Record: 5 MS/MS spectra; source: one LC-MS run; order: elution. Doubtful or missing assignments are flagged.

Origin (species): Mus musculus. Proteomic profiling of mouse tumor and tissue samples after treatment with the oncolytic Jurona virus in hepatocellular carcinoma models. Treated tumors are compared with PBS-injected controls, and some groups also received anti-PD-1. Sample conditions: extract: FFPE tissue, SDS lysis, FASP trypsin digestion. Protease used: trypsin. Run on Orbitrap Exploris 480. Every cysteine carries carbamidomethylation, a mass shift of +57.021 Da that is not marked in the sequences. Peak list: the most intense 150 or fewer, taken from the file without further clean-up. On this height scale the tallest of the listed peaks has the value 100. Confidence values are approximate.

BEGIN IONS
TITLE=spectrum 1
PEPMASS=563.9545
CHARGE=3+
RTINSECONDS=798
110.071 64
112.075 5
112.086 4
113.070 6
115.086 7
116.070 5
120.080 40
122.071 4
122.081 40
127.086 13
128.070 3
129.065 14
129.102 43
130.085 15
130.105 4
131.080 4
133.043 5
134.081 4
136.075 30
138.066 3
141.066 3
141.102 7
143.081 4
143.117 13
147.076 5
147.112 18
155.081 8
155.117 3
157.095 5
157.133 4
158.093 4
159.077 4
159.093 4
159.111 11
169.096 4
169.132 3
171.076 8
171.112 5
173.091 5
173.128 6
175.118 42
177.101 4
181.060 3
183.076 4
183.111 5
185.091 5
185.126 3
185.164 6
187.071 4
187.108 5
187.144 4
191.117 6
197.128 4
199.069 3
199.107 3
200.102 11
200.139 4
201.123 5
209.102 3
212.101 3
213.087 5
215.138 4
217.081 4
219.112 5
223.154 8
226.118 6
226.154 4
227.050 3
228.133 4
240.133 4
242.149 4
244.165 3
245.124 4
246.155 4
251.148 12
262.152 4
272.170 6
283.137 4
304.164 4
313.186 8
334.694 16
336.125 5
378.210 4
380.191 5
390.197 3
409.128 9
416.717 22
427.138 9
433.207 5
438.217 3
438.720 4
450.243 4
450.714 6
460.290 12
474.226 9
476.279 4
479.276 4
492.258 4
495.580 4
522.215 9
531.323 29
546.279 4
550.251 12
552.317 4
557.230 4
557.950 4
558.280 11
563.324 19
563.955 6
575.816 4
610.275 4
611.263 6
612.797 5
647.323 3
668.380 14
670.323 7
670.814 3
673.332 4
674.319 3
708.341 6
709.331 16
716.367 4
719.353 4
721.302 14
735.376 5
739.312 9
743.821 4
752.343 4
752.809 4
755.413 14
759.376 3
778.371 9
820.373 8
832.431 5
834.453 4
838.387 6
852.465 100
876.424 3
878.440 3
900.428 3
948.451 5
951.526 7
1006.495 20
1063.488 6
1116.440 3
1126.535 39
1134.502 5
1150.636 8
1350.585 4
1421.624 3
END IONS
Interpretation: ECHLAQVPSHAVVSR, firm
Formula: C71H116N24O22S; Theoretical neutral mass: 1688.8417 Da; Explained intensity: 35%; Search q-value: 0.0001; Order taken from the database: E1-H3
Peak labels: y1 175.12 | y2 262.15 | y4 460.29 | y5 531.32 | y6 668.38 | y6^2+ 334.69 | y7 755.41 | y7^2+ 378.21 | y8 852.47 | y9 951.53 | y11 1150.64 | y11^2+ 575.82 | b3 427.14 | b5 611.26 | b6 739.31 | b7 838.39 | y1-17 158.09 | y2-17 245.12 | y8-18 834.45 | b3-18 409.13 | b4-18 522.22 | b6-18 721.30 | b7-18 820.37 | p-18^3+ 557.95 | p-17^3+ 558.28 | p^3+ 563.96 | LAQ internal 313.19 | HLAQ internal 450.24 | PSHAV internal 492.26 | imm(H) 110.07 | imm(R-17) 112.09 | imm(C(cam)) 133.04

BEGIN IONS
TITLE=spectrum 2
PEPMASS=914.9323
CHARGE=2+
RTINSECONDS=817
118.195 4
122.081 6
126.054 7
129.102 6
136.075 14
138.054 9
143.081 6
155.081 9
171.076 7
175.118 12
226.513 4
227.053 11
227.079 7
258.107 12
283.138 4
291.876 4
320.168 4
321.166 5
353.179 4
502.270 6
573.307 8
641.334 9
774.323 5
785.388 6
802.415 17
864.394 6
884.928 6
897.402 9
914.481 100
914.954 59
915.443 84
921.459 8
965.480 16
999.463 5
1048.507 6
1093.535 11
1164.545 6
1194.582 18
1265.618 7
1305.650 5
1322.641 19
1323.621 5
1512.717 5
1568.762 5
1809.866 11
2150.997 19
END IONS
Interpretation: AGYSQGATQYTQAQQAR, firm
Formula: C76H117N25O28; Theoretical neutral mass: 1827.8500 Da; Explained intensity: 22%; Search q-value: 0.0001; Order taken from the database: A1-Q5, T11-Q12, Q14-A16
Peak labels: y1 175.12 | y4 502.27 | y5 573.31 | y7 802.42 | y8 965.48 | y9 1093.54 | y10 1194.58 | y11 1265.62 | y12 1322.64 | y7-17 785.39 | imm(Y) 136.08

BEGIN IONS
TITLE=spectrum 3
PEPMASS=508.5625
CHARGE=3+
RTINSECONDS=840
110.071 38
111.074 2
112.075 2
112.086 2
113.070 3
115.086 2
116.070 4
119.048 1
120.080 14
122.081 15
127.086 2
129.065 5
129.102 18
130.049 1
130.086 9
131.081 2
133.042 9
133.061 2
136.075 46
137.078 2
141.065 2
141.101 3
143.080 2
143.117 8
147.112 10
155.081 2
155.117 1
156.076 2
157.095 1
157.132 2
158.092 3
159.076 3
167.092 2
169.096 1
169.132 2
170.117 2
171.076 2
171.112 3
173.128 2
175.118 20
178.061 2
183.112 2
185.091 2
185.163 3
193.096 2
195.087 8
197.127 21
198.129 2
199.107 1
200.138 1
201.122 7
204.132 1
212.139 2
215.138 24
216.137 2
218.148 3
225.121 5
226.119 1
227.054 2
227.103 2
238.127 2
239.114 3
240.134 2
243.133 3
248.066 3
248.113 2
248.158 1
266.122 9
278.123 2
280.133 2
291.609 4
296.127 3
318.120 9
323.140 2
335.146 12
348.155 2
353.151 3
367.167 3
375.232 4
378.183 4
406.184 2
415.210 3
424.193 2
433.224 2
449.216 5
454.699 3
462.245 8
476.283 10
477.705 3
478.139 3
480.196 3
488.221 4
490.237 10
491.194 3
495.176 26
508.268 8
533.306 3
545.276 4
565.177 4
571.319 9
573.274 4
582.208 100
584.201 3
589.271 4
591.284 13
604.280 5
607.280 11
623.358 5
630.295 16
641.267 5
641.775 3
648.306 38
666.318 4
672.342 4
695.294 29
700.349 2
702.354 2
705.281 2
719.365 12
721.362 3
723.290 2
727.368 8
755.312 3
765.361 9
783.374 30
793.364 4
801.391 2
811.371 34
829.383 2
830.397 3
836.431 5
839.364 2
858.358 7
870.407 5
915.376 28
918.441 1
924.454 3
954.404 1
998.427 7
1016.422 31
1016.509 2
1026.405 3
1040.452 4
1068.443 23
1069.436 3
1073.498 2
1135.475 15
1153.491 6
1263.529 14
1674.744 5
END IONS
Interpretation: ELAGHTGYLSCCR, firm
Formula: C62H98N20O21S2; Theoretical neutral mass: 1522.6657 Da; Explained intensity: 56%; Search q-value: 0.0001; Order taken from the database: E1-L2, A3-G4
Peak labels: y1 175.12 | y2 335.15 | y3 495.18 | y4 582.21 | y4^2+ 291.61 | y5 695.29 | y5^2+ 348.16 | y6 858.36 | y7 915.38 | y8 1016.42 | y9 1153.49 | y11^2+ 641.27 | b2 243.13 | b7 666.32 | b8 829.38 | y1-17 158.09 | y2-17 318.12 | y4-17 565.18 | y9-18 1135.48 | y11-18 1263.53 | b2-18 225.12 | b5-18 490.24 | b6-18 591.28 | b7-18 648.31 | b8-18 811.37 | b8-18^2+ 406.18 | b9-18 924.45 | a2 215.14 | AG internal 129.07 | TG-28 internal 131.08 | TG-18 internal 141.07 | TG internal 159.08 | GH-28 internal 167.09 | LS-28 internal 173.13 | LS-18 internal 183.11 | GH internal 195.09 | LS internal 201.12 | HT internal 239.11 | SC internal 248.07 | AGH internal 266.12 | imm(H) 110.07 | imm(R-17) 112.09 | imm(C(cam)) 133.04 | imm(Y) 136.08 | imm(H) M+1 111.07 | imm(Y) M+1 137.08

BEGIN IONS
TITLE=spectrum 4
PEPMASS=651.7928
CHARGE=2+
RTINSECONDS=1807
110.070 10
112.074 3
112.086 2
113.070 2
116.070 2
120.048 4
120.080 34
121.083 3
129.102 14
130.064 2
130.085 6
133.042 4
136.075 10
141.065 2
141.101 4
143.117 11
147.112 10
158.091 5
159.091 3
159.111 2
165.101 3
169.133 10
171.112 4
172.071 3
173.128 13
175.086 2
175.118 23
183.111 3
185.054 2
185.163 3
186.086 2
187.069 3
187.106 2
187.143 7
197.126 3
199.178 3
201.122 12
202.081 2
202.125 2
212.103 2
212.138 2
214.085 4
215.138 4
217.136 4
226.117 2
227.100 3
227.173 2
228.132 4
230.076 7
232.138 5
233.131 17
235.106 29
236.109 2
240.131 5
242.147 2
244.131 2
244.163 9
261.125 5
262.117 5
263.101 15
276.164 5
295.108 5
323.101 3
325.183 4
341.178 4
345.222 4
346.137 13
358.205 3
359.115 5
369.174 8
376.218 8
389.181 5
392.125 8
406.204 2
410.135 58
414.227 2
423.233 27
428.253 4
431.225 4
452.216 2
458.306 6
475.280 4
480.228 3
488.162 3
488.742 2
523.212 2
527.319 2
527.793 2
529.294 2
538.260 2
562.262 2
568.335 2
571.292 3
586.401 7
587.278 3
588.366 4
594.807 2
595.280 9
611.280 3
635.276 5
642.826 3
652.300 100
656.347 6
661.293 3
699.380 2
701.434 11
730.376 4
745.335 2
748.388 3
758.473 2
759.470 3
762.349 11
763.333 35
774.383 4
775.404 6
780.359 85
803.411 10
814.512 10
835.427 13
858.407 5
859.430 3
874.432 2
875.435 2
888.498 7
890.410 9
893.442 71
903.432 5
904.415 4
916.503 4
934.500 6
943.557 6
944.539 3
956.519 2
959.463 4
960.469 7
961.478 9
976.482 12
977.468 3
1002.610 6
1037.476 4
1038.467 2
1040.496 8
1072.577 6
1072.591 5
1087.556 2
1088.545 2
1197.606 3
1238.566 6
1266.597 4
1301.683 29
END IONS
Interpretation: DFM[Oxidation]IQGGDFTR, firm
Formula: C56H83N15O19S; Theoretical neutral mass: 1301.5710 Da; Explained intensity: 43%; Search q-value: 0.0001; Order taken from the database: D1-F2, Q5-G6
Peak labels: y1 175.12 | y2 276.16 | y3 423.23 | y4 538.26 | y5 595.28 | y7 780.36 | y8 893.44 | b2 263.10 | b3 410.14 | y1-17 158.09 | y3-17 406.20 | y6-17 635.28 | y7-18 762.35 | y7-17 763.33 | y8-18 875.44 | y9-64 976.48 | b3-64 346.14 | b3-18 392.13 | b5-64 587.28 | a2 235.11 | QG internal 186.09 | GGD internal 230.08 | M[Oxidation]I-28 internal 233.13 | IQ internal 242.15 | M[Oxidation]I internal 261.13 | FM[Oxidation] internal 295.11 | M[Oxidation]IQ internal 389.18 | imm(R-17) 112.09 | imm(F) 120.08 | imm(F) M+1 121.08 | a2 M+1 236.11
Another precursor seems to contribute: RPPSAFFLFCSENRPK/3 at m/z 651.66, with y1 147.11 | y2 244.16 | b6 656.35 | y6 730.38 | b7 803.41 | y7 890.41 | b8 916.50 | y8 1037.48

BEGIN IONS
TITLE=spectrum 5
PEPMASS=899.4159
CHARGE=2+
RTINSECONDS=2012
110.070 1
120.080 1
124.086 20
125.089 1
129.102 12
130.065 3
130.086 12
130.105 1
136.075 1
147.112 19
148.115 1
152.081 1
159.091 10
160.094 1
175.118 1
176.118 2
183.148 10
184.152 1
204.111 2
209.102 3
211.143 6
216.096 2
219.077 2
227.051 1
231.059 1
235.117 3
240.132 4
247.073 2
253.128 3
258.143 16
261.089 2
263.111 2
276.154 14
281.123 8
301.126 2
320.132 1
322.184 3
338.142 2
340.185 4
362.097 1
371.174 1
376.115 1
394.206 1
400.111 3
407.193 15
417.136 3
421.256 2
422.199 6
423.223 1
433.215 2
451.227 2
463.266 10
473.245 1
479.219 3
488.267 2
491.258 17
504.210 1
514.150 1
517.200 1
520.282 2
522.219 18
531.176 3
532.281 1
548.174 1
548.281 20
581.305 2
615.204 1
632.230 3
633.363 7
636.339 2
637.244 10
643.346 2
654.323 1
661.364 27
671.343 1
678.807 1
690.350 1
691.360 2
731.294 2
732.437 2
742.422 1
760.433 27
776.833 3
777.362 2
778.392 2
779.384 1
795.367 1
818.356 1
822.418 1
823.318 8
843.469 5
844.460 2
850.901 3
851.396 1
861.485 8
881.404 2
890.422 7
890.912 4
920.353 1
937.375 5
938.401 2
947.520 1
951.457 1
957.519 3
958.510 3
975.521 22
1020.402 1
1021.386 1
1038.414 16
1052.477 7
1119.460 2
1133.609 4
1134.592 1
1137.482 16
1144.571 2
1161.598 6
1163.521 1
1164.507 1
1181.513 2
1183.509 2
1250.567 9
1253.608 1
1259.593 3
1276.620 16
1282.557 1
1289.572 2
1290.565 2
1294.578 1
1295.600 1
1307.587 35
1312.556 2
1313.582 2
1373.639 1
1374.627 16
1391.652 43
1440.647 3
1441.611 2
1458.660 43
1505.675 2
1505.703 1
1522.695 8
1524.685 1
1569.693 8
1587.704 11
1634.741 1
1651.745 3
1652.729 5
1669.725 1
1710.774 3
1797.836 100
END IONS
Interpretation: no peptide assigned